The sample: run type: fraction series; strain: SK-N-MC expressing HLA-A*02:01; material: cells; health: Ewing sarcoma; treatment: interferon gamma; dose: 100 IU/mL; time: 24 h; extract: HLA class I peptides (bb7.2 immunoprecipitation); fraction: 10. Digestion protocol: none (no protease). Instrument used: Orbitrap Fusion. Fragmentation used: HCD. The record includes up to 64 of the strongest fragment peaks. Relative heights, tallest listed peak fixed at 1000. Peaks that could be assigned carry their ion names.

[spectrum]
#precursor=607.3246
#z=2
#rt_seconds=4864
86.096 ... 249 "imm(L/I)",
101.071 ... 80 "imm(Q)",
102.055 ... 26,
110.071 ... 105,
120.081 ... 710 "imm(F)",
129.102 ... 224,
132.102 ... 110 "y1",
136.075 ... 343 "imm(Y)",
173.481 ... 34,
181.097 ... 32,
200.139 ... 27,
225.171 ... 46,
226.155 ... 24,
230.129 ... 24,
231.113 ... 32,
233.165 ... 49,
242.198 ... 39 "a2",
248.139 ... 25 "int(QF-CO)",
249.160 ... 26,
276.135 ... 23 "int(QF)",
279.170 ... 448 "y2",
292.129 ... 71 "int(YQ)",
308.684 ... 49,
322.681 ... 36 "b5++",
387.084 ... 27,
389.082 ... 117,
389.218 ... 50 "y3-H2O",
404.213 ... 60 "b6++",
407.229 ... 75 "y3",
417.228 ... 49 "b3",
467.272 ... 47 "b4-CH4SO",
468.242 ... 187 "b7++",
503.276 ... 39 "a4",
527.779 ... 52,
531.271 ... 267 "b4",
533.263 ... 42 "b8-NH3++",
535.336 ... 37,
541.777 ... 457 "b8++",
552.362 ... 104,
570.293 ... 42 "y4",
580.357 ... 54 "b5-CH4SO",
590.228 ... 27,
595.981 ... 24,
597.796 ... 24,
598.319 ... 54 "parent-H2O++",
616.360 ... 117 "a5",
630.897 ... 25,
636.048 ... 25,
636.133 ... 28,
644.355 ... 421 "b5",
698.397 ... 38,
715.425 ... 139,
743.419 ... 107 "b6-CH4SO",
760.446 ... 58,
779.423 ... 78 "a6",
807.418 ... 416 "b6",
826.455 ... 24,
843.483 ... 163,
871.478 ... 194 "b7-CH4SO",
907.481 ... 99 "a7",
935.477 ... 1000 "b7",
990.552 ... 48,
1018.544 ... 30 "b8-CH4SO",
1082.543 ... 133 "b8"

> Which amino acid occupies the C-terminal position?
Leucine or isoleucine (L/I).

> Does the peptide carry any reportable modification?
Yes (oxidation on M3).

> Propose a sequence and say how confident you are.
1. RIM[Oxidation]NLYQFI	99%

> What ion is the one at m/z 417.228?
m/z 417.228, ion b3, the first 3 residues (RIM), charge 1+.

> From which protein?
RING finger protein 141 (RNF141, Q8WVD5), residues 96 to 104.